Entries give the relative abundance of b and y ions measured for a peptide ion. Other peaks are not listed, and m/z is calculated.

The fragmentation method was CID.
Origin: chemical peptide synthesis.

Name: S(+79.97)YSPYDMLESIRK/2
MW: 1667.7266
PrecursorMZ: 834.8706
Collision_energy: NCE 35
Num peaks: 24
303.21 5 y2
331.07 5 b2
416.30 2 y3
418.10 6 b3
438.75 1 y7++
496.27 2 y8++
503.33 22 y4
515.15 1 b4
577.80 2 y9++
626.32 100 y10++
632.37 13 y5
669.84 97 y11++
678.22 5 b5
745.46 10 y6
751.37 62 y12++
761.82 1 b12++
793.24 8 b6
876.50 45 y7
991.52 9 y8
1037.37 1 b8
1154.59 3 y9
1166.41 1 b9
1251.64 29 y10
1522.63 4 b12

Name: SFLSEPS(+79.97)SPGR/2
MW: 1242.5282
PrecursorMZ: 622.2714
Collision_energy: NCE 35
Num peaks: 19
235.11 14 b2
329.19 10 y3
340.64 1 y6++
348.19 16 b3
405.16 4 y7++
416.23 4 y4
435.22 8 b4
505.22 29 y9++
564.27 64 b5
578.76 7 y10++
583.22 10 y5
661.32 2 b6
680.28 100 y6
809.32 11 y7
828.32 2 b7
896.35 33 y8
915.35 3 b8
1009.43 10 y9
1069.42 4 b10

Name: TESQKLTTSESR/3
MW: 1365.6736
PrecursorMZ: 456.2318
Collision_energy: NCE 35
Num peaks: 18
231.10 17 b2
262.15 2 y2
290.14 2 y5++
344.19 2 b6++
391.19 3 y3
394.71 4 b7++
397.21 1 y7++
446.19 2 b4
461.25 1 y8++
478.23 8 y4
525.28 4 y9++
568.80 100 y10++
574.28 2 b5
579.27 9 y5
633.32 4 y11++
680.32 4 y6
687.37 1 b6
788.41 1 b7

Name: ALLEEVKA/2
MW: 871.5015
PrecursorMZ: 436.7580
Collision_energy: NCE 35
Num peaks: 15
185.13 34 b2
218.15 9 y2
298.21 10 b3
317.22 5 y3
344.70 23 y6++
392.23 38 b7++
401.24 3 y7++
427.26 18 b4
446.26 7 y4
556.30 5 b5
575.30 27 y5
655.37 29 b6
688.39 100 y6
783.46 11 b7
801.47 1 y7

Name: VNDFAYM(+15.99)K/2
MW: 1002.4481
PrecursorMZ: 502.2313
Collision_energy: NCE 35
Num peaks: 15
147.11 2 y1
214.12 29 b2
294.15 9 y2
329.15 24 b3
395.68 1 y6++
452.70 12 y7++
457.21 35 y3
476.21 11 b4
528.25 44 y4
547.25 9 b5
675.32 41 y5
710.31 3 b6
790.34 100 y6
857.35 7 b7
904.39 24 y7